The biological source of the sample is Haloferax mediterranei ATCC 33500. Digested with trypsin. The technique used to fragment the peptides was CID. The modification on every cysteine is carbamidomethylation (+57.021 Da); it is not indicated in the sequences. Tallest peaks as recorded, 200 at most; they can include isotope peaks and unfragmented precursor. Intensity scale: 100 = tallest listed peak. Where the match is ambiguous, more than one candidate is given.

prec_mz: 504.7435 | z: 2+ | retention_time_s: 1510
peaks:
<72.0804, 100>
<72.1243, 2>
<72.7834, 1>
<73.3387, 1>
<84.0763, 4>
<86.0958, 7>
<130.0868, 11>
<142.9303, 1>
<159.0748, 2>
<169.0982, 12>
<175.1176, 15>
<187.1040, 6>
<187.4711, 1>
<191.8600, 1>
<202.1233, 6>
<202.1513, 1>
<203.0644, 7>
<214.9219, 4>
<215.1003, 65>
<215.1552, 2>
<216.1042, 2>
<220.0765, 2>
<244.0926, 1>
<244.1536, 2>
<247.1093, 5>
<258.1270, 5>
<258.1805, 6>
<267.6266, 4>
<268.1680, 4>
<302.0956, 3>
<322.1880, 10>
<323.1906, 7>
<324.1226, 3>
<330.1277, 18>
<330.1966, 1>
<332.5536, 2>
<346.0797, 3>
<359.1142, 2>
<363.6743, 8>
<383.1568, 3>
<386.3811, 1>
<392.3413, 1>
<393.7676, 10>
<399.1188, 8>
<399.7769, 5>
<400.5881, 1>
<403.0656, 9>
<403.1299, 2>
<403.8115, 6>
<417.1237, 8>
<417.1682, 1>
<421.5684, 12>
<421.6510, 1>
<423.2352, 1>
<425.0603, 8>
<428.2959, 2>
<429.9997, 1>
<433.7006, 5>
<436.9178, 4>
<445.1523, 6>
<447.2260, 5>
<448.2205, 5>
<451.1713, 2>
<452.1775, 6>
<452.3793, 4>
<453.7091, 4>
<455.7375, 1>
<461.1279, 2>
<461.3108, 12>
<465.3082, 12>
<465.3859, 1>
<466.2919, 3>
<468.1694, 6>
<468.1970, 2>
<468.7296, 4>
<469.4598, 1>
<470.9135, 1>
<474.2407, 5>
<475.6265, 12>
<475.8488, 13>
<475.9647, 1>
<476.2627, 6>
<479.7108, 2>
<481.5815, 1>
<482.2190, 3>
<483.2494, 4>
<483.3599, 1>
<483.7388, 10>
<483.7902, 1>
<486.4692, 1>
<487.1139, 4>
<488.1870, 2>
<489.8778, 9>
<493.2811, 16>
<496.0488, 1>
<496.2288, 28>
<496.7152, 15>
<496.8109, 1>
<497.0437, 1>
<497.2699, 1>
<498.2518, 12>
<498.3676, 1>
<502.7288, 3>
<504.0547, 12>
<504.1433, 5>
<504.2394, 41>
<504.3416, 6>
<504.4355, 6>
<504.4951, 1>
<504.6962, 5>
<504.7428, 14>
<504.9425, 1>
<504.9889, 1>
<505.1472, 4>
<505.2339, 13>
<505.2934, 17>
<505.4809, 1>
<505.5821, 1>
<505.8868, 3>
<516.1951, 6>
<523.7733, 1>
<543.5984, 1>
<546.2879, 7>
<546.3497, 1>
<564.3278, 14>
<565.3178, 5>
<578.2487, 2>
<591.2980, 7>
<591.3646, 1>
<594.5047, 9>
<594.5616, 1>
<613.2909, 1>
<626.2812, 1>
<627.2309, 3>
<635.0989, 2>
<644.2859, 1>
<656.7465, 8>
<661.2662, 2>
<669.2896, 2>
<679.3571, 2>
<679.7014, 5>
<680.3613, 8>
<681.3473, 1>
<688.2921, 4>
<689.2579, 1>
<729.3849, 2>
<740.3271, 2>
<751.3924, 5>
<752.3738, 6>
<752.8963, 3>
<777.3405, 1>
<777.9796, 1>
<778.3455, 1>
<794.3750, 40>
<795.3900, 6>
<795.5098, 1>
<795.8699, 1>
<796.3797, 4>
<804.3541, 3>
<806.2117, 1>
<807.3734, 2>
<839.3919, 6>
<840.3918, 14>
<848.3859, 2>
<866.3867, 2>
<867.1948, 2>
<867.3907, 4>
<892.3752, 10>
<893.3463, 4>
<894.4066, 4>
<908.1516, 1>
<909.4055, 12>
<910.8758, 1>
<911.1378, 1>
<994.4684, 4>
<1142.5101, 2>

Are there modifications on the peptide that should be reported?
Yes. Present: carbamylation on K6.

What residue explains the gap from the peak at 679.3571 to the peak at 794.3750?
Delta = 115.0179; match: aspartate (D) (residue mass 115.0269).

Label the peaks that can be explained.
175.1176 [y1 +R]; 322.1880 [y2 +F]; 493.2811 [y3 +K(carb)]; 564.3278 [y4 +A]; 679.3571 [y5 +D]; 794.3750 [y6 +D]; 909.4055 [y7 +D]; 215.1003 [b2 +VD]; 330.1277 [b3 +D]; 445.1523 [b4 +D]; 516.1951 [b5 +A]; 476.2627 [y3-NH3]; 777.3405 [y6-NH3]; 892.3752 [y7-NH3]; 669.2896 [b6-H2O]; 187.1040 [a2]; 496.2288 [precursor-NH3++]; 302.0956 [internal DDA]; 417.1237 [internal DDDA]; 72.0804 [immonium V]; 216.1042 [b2 iso1]

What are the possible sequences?
1. VDDDAK(carb)FR (confidence 0.90)

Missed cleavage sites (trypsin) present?
None were missed.